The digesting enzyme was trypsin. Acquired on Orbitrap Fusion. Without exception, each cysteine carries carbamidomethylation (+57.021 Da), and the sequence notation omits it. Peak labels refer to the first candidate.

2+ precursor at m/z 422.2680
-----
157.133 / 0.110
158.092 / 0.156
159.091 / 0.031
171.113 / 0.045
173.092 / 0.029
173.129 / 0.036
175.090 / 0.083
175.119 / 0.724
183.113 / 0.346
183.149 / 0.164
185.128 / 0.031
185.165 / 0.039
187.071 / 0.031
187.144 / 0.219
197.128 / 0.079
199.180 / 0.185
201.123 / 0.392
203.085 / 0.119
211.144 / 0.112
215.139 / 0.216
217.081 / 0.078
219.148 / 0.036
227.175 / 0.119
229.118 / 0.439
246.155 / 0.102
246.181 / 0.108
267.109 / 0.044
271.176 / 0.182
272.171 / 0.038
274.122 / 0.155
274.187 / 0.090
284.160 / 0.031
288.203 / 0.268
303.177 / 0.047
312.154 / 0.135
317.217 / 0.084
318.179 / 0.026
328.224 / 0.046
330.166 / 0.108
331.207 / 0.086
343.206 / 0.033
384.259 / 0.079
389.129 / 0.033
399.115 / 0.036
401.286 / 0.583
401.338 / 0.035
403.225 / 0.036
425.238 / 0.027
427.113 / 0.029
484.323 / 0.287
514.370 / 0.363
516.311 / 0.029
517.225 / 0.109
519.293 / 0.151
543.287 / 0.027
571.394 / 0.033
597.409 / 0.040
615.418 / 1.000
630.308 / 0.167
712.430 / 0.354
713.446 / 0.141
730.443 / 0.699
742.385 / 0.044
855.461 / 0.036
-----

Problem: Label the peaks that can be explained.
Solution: 175.119 = y1 +R, 288.203 = y2 +L, 401.286 = y3 +I, 514.370 = y4 +L, 615.418 = y5 +T, 730.443 = y6 +D, 229.118 = b2 +LD, 330.166 = b3 +T, 158.092 = y1-NH3, 271.176 = y2-NH3, 384.259 = y3-NH3, 597.409 = y5-H2O, 712.430 = y6-H2O, 312.154 = b3-H2O, 425.238 = b4-H2O, 201.123 = a2, 187.144 = internal-TL-CO, 197.128 = internal-TL-H2O, 199.180 = internal-LI-CO, 215.139 = internal-TL, 217.081 = internal-DT, 227.175 = internal-LI, 328.224 = internal-TLI

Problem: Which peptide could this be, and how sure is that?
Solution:
- LDTLILR [0.99]
Probably mixed in: KDSGELIAMAVK [z=3] - 246.181 = y2, 317.217 = y3, 517.225 = b5, 519.293 = y5, 630.308 = b6